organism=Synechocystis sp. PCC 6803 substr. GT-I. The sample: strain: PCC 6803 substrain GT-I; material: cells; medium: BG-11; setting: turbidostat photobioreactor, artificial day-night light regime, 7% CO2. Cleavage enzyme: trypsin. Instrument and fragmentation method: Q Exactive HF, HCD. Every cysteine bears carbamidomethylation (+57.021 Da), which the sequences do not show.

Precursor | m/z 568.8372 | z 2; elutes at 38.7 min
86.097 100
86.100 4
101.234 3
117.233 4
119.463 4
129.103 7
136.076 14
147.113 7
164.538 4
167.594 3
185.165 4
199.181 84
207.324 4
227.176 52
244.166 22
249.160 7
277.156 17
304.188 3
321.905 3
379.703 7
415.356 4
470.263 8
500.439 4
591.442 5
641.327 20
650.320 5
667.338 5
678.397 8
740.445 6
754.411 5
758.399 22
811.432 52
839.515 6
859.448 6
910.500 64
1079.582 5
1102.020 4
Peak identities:
y1 +K	147.113
y2 +P	244.166
y4 +PE	470.263
y6 +GN	641.327
y7 +L	754.411
y8 +G	811.432
y9 +V	910.500
b2 +LI	227.176
y1-18	129.103
a2	199.181
imm(L/I)	86.097
Rank 1: LIVGLGNPEPK
Chance of being right: 99%
Other possibilities: none in contention
Mods: none; Chemical formula: C52H89N13O15; Calculated mass: 1135.6601 Da; Measured neutral mass: 1135.660 Da